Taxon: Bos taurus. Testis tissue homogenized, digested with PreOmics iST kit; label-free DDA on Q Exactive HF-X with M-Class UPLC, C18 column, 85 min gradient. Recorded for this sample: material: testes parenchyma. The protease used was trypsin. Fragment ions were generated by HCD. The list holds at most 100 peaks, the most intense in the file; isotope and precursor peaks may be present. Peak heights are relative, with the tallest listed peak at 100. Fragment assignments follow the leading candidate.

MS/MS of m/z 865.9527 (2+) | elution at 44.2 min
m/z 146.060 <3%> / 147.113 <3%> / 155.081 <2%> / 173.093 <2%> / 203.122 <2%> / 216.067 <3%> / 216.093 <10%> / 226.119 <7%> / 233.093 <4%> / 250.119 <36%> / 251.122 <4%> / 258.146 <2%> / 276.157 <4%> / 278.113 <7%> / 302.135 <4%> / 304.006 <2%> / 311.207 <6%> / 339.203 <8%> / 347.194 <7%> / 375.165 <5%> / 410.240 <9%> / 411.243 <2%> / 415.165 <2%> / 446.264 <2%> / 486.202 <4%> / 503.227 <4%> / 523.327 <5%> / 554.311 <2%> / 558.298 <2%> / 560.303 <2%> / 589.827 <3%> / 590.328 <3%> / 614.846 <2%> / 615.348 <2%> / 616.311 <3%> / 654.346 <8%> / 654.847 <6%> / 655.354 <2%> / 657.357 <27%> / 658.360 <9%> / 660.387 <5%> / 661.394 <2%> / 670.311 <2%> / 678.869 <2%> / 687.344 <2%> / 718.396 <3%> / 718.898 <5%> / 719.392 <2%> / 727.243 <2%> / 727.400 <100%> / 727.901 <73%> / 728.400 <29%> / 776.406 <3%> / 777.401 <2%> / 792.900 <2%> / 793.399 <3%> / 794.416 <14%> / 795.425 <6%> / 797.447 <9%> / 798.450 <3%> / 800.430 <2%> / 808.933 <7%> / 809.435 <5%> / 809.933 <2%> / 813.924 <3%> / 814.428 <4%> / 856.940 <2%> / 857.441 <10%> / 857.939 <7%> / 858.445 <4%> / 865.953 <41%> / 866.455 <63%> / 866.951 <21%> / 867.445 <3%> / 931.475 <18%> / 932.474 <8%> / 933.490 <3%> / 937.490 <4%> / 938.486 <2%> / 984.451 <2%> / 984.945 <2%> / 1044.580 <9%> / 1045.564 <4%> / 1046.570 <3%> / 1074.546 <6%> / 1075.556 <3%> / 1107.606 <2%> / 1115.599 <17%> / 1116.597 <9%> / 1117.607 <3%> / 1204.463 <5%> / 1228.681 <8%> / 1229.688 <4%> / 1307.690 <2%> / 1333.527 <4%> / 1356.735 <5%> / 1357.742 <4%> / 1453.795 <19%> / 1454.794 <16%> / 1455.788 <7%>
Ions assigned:
147.113: y1
155.081: int. PG
226.119: int. PGA
250.119: a2
251.122: a2 iso1
258.146: y2-H2O
276.157: y2
278.113: b2
339.203: int. PGAI
347.194: y3
375.165: b3
410.240: int. PGAIA
411.243: int. PGAIA iso1
415.165: b4-NH3
446.264: y4
486.202: b5-NH3
503.227: b5
523.327: int. PGAIAI
558.298: y10(2+)
560.303: y5
614.846: y11(2+)
615.348: y11(2+) iso1
616.311: b6
657.357: y6
658.360: y6 iso1
670.311: b7-NH3
678.869: y13(2+)
687.344: b7
718.396: y14-H2O(2+)
718.898: y14-NH3(2+)
727.400: y14(2+)
727.901: y14(2+) iso1
728.400: y14(2+) iso2
776.406: y7-H2O
792.900: b15(2+)
793.399: b15(2+) iso1
794.416: y7
795.425: y7 iso1
800.430: b8
808.933: y15(2+)
809.435: y15(2+) iso1
809.933: y15(2+) iso2
856.940: parent-H2O(2+)
857.441: parent-NH3(2+)
857.939: parent-NH3(2+) iso1
858.445: parent-NH3(2+) iso2
865.953: parent(2+)
866.455: parent(2+) iso1
866.951: parent(2+) iso2
931.475: y8
932.474: y8 iso1
937.490: b9
938.486: b9 iso1
1074.546: b10
1075.556: b10 iso1
1115.599: y10
1116.597: y10 iso1
1117.607: y10 iso2
1228.681: y11
1229.688: y11 iso1
1356.735: y13
1357.742: y13 iso1
1453.795: y14
1454.794: y14 iso1
1455.788: y14 iso2
Best hit: NYPGAIAIHHPNVAEK (0.99)
Monoisotopic mass: 1729.8900 Da
Error: +0.5 ppm
Intensity explained: 84%
Protein match: Protease 1 (P15636)
Protein positions: 345-360
Protein's organism: Achromobacter lyticus
Neutral mass: 1729.891 Da